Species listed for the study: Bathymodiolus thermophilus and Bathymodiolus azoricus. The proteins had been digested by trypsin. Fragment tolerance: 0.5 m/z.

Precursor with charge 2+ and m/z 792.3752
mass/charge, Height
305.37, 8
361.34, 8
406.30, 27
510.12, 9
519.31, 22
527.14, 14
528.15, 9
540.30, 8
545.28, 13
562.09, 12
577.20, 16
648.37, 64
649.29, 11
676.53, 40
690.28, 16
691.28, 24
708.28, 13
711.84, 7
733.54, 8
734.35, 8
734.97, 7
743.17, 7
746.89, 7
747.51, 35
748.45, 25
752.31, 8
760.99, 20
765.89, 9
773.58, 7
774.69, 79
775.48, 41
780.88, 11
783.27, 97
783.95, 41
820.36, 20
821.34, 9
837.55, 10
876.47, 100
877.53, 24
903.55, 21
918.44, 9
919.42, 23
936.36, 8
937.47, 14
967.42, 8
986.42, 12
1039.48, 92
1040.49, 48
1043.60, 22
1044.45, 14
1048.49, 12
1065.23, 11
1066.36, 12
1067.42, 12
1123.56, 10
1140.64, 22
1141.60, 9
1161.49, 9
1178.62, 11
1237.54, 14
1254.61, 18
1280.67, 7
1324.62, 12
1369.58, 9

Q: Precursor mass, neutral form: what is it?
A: Multiplying (m/z − 1.00728) by 2 gives a neutral mass of 1582.736 Da.

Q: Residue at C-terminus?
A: Lysine (K).

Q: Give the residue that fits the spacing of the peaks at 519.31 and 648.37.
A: Measured gap 129.06 versus residue mass 129.04: a match to glutamate (E).

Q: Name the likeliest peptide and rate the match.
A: VDDNTYEVEITASK
Confidence in the match: 99%

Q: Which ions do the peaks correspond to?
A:
mz,ion
406.30,y4
519.31,y5
527.14,b5-H2O
545.28,b5
648.37,y6
649.29,y6 M+1
676.53,y12-H2O(2+)
690.28,b6-H2O
691.28,b6-NH3
708.28,b6
743.17,y13(2+)
747.51,y7
783.27,prec-H2O(2+)
820.36,b7-NH3
821.34,b7-NH3 M+1
876.47,y8
877.53,y8 M+1
918.44,b8-H2O
919.42,b8-NH3
936.36,b8
1039.48,y9
1040.49,y9 M+1
1048.49,b9-NH3
1123.56,y10-NH3
1140.64,y10
1141.60,y10 M+1
1161.49,b10-NH3
1178.62,b10
1254.61,y11
1369.58,y12

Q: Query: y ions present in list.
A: y4, y5, y6, y7, y8, y9, y10, y11, y12 and y13.

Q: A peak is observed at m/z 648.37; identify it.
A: The peak at m/z 648.37 is the ion y6, which here means the last 6 residues (EITASK), charge 1+.

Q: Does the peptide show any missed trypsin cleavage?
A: There are none.

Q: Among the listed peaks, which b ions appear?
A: b5, b6, b8 and b10.